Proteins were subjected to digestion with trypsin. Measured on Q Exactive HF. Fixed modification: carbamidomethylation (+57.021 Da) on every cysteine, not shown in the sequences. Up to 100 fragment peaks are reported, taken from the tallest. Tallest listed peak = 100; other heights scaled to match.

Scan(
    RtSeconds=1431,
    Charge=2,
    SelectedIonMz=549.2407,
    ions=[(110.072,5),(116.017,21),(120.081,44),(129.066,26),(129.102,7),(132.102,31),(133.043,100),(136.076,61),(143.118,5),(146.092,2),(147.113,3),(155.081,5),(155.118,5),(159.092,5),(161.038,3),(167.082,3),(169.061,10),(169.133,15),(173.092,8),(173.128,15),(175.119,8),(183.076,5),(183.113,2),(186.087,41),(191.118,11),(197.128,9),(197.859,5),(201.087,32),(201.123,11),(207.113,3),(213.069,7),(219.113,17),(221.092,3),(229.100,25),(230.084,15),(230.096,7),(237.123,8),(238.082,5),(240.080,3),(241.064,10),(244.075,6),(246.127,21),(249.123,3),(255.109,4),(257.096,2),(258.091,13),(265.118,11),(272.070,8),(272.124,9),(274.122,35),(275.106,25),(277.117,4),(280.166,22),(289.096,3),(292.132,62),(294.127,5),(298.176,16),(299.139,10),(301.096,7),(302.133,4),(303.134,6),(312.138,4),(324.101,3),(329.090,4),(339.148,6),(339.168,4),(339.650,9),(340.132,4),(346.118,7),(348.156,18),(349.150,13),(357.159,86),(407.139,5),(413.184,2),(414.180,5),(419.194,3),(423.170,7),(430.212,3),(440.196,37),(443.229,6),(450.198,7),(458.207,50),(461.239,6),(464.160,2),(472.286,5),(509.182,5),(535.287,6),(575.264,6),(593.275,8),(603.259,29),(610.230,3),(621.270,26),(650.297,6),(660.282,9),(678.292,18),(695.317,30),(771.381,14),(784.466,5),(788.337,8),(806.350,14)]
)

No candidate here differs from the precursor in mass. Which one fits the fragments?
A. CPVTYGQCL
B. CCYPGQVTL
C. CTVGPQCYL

Option A.

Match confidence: 0.99
Matched peaks: y1+ +L 132.102, y2+ +C 292.132, b2+ +CP 258.091, b3+ +V 357.159, b4+ +T 458.207, b5+ +Y 621.270, b6+ +G 678.292, b7+ +Q 806.350, y2-H2O+ 274.122, b2-H2O+ 240.080, b3-H2O+ 339.148, b4-H2O+ 440.196, b5-H2O+ 603.259, b6-H2O+ 660.282, b7-H2O+ 788.337, a1+ 133.043, a2+ 230.096, a4+ 430.212, a5+ 593.275, a6+ 650.297, int. PV-CO 169.133, int. VT-CO 173.128, int. VT-H2O 183.113, int. GQ 186.087, int. PV 197.128, int. VT 201.123, int. YG 221.092, int. TY-CO 237.123, int. TY 265.118, int. PVT-H2O 280.166, int. QC 289.096, int. PVT 298.176, int. GQC 346.118, int. YGQ 349.150, int. TYGQ 450.198, int. PVTY 461.239, int. YGQC 509.182, imm(Y) 136.076